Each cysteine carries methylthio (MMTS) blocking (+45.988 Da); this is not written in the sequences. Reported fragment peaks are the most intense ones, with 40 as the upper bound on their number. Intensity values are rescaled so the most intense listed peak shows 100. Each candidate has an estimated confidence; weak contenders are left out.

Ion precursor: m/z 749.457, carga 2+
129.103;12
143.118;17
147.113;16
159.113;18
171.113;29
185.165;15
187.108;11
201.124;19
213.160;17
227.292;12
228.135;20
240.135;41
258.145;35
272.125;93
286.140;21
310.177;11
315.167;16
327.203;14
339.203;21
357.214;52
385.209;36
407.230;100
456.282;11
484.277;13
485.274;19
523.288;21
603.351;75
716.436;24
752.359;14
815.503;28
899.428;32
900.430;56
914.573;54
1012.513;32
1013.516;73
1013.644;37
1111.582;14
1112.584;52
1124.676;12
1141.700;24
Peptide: VASVQVVVIPVPYK
Probability correct: 0.99
Lower-ranked matches: none found
Bond coverage: 11 of 13 | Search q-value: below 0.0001
Peak identities: y3 (407.230), y5 (603.351), y8 (914.573), b4 (357.214), b3-H2O (240.135), y9 (1013.644), b3 (258.145), b2 (171.113), y7 (815.503), y10 (1141.700), y6 (716.436), b4-H2O (339.203), int. VQ (228.135), b5 (485.274), int. SV-CO (159.113), a2 (143.118), int. VI (213.160), int. SVQ (315.167), y1 (147.113), int. VI-CO (185.165), int. VQV (327.203), y10-NH3 (1124.676), y1-H2O (129.103), y2 (310.177), int. SV (187.108)

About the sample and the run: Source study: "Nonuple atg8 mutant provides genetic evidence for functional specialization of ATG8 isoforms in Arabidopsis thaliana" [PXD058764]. The sample was prepared from Arabidopsis thaliana. Experimental condition: strain: Col-0; material: seedlings, 7-day-old; extract: streptavidin pull-down of biotinylated proteins, on-bead trypsin digest. Protein digestion was performed with trypsin. Instrument: Orbitrap Exploris 480 (fragmentation by HCD).